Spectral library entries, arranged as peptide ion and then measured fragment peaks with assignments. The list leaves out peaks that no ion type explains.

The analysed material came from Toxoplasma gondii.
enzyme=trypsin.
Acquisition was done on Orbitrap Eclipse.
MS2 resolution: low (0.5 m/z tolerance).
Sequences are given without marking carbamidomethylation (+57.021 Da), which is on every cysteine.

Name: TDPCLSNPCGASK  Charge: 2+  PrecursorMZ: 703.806
129.11	5	y(1)-18
147.16	6	y(1)
189.06	5	a(2)
199.13	14	b(2)-18
217.05	4	b(2)
234.15	8	y(2)
362.26	4	y(4)
522.40	6	y(5)
587.26	7	b(5)
596.01	100	y(11)(2+)
619.36	23	y(6)
620.20	6	y(6) isotope
733.42	6	y(7)
820.45	20	y(8)
821.43	9	y(8) isotope
933.48	17	y(9)
934.61	9	y(9) isotope
1093.56	8	y(10)
1094.53	5	y(10) isotope
1190.67	8	y(11)
1191.66	4	y(11) isotope
Confidence in the match: 0.99

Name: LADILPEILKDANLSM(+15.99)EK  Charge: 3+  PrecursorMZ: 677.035
157.09	28	a(2)
185.10	23	b(2)
300.22	42	b(3)
413.24	9	b(4)
526.42	9	b(5) or y(9)(2+)
734.39	12	b(7)-18
737.31	10	y(6)
752.73	100	y(13)(2+)
808.90	17	y(14)(2+)
865.67	9	y(15)(2+) or b(8)
923.33	59	y(8) or y(16)(2+)
958.78	19	y(17)(2+)
978.66	10	b(9)
1051.62	14	y(9)
1164.67	13	y(10)
1503.96	9	y(13)
Confidence in the match: 0.99

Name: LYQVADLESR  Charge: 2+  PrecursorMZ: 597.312
136.12	71	imm Y
175.11	21	y(1)
249.17	79	a(2)
262.12	29	y(2)
277.18	33	b(2)
391.31	18	y(3)
405.26	31	b(3)
504.35	41	y(4) or b(4)
619.34	58	y(5)
690.43	100	y(6)
691.46	39	y(6) isotope
789.53	87	y(7)
790.52	36	y(7) isotope
917.56	88	y(8)
918.59	35	y(8) isotope
Confidence in the match: 0.99